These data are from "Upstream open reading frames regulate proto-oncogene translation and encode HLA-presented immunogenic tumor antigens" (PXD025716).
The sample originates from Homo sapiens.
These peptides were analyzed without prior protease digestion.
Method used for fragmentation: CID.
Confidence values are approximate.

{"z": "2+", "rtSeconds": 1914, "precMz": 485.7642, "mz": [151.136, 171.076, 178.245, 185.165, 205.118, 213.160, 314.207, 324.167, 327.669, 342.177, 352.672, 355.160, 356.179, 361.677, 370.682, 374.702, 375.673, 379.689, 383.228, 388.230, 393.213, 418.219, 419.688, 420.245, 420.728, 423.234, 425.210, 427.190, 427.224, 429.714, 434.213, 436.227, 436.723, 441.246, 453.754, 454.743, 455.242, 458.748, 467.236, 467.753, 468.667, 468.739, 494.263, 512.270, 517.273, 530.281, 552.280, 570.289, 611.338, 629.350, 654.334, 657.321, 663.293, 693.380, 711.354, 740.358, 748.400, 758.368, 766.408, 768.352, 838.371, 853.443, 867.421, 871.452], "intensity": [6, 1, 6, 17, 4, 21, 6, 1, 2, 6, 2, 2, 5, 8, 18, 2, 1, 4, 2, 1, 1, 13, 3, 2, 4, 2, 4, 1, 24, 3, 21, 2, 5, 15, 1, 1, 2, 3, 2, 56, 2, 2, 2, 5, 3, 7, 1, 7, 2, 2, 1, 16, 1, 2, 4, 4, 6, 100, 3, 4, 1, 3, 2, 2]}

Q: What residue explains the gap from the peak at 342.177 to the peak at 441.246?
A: The gap amounts to 99.069; the matching residue is valine (V) at residue mass 99.068.

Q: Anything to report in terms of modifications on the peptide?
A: No, none to report.

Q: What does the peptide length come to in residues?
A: Number of residues: 9.

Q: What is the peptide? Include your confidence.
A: VLTSEVHSV
Confidence: almost certain, 99%

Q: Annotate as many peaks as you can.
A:
  205.118 y2
  342.177 y3
  441.246 y4
  570.289 y5
  657.321 y6
  758.368 y7
  379.689 y7(2+)
  871.452 y8
  436.227 y8(2+)
  213.160 b2
  314.207 b3
  530.281 b5
  629.350 b6
  766.408 b7
  853.443 b8
  427.224 b8(2+)
  324.167 y3-H2O
  423.234 y4-H2O
  552.280 y5-H2O
  740.358 y7-H2O
  370.682 y7-H2O(2+)
  383.228 b4-H2O
  512.270 b5-H2O
  611.338 b6-H2O
  748.400 b7-H2O
  374.702 b7-H2O(2+)
  418.219 b8-H2O(2+)
  185.165 a2

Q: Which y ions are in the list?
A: y2, y3, y4, y5, y6, y7 and y8.

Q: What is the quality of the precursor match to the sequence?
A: The m/z calculates to 485.7638, so the error is +0.8 ppm.

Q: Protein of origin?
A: Integrator complex subunit 13 (INTS13, Q9NVM9), residues 229 to 237.